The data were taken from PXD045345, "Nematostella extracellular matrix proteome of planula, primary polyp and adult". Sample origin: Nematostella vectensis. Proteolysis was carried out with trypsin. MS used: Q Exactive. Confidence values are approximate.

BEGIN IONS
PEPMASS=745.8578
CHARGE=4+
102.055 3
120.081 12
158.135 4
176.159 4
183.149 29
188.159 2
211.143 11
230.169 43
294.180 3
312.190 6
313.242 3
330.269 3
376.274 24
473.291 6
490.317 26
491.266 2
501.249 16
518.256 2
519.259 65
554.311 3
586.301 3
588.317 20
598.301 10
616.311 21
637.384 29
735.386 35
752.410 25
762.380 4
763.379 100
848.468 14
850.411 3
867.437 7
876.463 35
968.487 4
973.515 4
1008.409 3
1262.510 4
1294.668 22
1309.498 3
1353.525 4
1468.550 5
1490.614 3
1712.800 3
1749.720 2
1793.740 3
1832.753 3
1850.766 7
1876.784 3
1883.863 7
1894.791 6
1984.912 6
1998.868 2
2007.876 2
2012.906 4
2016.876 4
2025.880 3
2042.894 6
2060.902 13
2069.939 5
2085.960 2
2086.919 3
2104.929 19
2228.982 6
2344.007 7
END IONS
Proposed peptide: [TMT6plex]-SDSPFLPITC[Carbamidomethyl]VVEGNETDDFNK[TMT6plex] with a potassium ion in place of a proton (+37.956 Da); the site is not settled
ID confidence: 90%
Species: Nematostella vectensis
Measured neutral mass: 2979.402 Da
What each peak is:
imm E: 102.055
imm F: 120.081
LP-CO internal: 183.149
LP internal: 211.143
intact tag: 230.169
PIT-H2O internal: 294.180
PIT internal: 312.190
y1: 376.274
y2-NH3: 473.291
y2: 490.317
a3: 491.266
b3-H2O: 501.249
b3: 519.259
a4: 588.317
b4-H2O: 598.301
b4: 616.311
y3: 637.384
y4-NH3: 735.386
y4: 752.410
b5: 763.379
a6: 848.468
y5-NH3: 850.411
y5: 867.437
b6: 876.463
y6: 968.487
b7: 973.515
b13: 1712.800
y13: 1793.740
y14-H2O: 1876.784
b15: 1883.863
y14: 1894.791
a16: 1984.912
y15: 2007.876
b16: 2012.906
y16-H2O: 2086.919
y16: 2104.929
b18: 2228.982
b19: 2344.007